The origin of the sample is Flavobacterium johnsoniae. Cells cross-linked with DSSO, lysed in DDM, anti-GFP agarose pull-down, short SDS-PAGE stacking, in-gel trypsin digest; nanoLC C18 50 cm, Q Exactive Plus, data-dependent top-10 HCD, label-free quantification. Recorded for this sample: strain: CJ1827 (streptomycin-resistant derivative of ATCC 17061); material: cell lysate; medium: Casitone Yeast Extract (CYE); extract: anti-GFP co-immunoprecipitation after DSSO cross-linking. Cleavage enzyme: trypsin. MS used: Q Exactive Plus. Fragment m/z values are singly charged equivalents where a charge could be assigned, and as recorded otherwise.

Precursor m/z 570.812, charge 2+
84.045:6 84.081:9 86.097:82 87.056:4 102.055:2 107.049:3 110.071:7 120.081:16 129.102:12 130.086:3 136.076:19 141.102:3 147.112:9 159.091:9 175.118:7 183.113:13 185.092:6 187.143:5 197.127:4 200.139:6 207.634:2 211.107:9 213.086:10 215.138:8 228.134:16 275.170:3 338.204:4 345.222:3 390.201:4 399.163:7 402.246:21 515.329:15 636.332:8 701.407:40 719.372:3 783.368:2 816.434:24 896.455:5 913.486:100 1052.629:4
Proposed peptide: INPDWIGGIR (high)
Modified residues: none
Elemental formula: C52H81N15O14
Calculated monoisotopic mass: 1139.6087 Da
Bonds covered: 7 of 9
Protein's organism: Flavobacterium johnsoniae
Annotation: y8 at 913.486, immonium L/I at 86.097, y6 at 701.407, y7 at 816.434, y4 at 402.246, b2 at 228.134, y5 at 515.329, internal-PD at 213.086, immonium W at 159.091, b2-NH3 at 211.107, y1 at 175.118, internal-PDW at 399.163, internal-PD-CO at 185.092, a2 at 200.139, y8-NH3 at 896.455, immonium N at 87.056, y3 at 345.222